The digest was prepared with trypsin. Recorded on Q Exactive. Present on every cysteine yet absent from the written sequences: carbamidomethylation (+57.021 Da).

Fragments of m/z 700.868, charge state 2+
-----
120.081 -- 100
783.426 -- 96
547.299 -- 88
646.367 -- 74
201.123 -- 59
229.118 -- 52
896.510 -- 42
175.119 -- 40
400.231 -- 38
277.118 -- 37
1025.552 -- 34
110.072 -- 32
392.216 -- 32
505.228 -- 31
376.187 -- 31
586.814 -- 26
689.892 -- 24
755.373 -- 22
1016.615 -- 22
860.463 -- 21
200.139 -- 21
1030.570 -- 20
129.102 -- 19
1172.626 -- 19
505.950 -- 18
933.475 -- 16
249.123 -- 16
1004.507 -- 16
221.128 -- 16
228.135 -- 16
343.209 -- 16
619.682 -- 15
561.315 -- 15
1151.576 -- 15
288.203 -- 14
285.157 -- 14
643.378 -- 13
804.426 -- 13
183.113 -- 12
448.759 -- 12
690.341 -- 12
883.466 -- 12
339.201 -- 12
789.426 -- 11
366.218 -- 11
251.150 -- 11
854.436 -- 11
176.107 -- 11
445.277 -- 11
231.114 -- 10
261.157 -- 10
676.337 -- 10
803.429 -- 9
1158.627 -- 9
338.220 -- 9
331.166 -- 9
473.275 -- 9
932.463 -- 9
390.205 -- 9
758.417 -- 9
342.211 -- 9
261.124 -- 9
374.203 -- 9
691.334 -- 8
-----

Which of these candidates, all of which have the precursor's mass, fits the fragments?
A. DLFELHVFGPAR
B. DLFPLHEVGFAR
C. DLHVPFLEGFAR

Selected: A, DLFELHVFGPAR. Tally of matched b and y ions: 17 for A, 6 for B and 4 for C.

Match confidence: 99%
Peak annotations: 120.081 is immonium F, 783.426 is y7, 547.299 is y5, 646.367 is y6, 201.123 is a2, 229.118 is b2, 896.510 is y8, 175.119 is y1, 400.231 is y4, 277.118 is int(FE), 1025.552 is y9, 110.072 is immonium H, 392.216 is y7++, 505.228 is b4, 376.187 is b3, 586.814 is y10++, 755.373 is b6, 1172.626 is y10, 249.123 is int(FE-CO), 343.209 is y3, 448.759 is y8++, 251.150 is int(LH), 854.436 is b7, 261.157 is int(LF), 390.205 is int(LFE)
Probable co-eluting peptide: AGLGAGLAIDAFAPR, 2+, precursor 700.39. Ions: 561.315 is y5, 676.337 is y6, 789.426 is y7, 860.463 is y8, 1030.570 is y10, 1158.627 is y12